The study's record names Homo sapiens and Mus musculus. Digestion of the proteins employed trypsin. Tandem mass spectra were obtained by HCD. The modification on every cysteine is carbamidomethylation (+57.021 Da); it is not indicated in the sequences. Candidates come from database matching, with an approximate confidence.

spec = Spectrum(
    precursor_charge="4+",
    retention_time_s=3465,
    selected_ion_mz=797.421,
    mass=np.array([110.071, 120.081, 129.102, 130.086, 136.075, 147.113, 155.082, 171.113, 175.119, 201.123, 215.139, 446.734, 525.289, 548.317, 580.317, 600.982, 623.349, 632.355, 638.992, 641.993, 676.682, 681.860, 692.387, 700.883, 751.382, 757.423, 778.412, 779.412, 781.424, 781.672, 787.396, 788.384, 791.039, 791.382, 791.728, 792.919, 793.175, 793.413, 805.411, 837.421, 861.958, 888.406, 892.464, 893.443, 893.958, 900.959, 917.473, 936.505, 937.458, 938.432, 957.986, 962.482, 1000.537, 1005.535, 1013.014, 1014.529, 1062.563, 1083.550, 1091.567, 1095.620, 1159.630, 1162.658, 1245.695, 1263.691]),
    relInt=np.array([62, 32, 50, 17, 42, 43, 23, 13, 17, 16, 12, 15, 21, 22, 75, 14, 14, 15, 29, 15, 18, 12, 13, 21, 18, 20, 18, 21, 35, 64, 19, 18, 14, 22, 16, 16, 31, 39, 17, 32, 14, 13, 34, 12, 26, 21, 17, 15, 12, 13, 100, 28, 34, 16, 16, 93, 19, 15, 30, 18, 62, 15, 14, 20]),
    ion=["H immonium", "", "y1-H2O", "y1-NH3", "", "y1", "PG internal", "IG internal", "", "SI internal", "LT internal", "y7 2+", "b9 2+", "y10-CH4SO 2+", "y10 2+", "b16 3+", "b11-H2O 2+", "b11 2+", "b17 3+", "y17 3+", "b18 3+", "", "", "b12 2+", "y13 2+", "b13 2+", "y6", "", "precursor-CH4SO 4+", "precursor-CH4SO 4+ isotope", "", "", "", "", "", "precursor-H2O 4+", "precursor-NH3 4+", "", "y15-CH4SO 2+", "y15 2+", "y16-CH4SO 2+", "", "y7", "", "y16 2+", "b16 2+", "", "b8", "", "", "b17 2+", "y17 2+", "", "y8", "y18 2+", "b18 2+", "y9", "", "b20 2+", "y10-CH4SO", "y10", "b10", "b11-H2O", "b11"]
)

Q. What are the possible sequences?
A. HLDRVDSILLTHIGDDNLPGINSM[Oxidation]LQRK
P(correct): 0.99
Also possible: none

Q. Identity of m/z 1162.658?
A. At m/z 1162.658 the ion is b10, which denotes the first 10 residues (HLDRVDSILL), charge 1+.

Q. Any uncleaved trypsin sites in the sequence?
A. 2, located after R4 and R27.